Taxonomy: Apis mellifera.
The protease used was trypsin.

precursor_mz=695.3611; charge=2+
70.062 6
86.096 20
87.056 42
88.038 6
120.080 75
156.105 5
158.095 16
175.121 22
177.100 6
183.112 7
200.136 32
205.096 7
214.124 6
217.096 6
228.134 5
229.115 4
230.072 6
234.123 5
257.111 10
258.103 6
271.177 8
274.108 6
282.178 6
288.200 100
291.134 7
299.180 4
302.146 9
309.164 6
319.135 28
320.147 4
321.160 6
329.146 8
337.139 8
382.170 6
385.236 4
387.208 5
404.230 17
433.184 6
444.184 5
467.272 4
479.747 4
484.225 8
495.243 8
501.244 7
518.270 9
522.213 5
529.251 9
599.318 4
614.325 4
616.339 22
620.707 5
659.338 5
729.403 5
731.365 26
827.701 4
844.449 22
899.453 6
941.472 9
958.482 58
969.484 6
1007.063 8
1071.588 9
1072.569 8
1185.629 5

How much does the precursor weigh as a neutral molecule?
Take the m/z, subtract 1.00728, multiply what remains by 2, and you get 1388.708 Da.

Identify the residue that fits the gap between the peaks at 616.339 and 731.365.
For a gap of 115.026, the match is aspartate (D), with residue mass 115.027.

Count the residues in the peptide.
The peptide has 12 residues.

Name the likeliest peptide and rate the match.
  FGNINLDNVDIR (confidence 0.99)

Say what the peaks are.
- 86.096: imm. L/I
- 87.056: imm. N
- 88.038: imm. D
- 120.080: imm. F
- 158.095: y(1)-NH3
- 175.121: y(1)
- 177.100: a(2)
- 200.136: int(NI-CO)
- 205.096: b(2)
- 228.134: int(NI)
- 229.115: int(LD)
- 230.072: int(DN)
- 271.177: y(2)-NH3
- 288.200: y(2)
- 291.134: a(3)
- 319.135: b(3)
- 329.146: int(DNV)
- 479.747: y(8)(2+)
- 529.251: b(5)-NH3
- 599.318: y(5)-NH3
- 616.339: y(5)
- 659.338: b(6)
- 731.365: y(6)
- 844.449: y(7)
- 941.472: y(8)-NH3
- 958.482: y(8)
- 969.484: b(9)-H2O
- 1071.588: y(9)
- 1185.629: y(10)

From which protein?
Multiple inositol polyphosphate phosphatase 1 (100578307, A0A7M7G9X0), residues 187 to 198.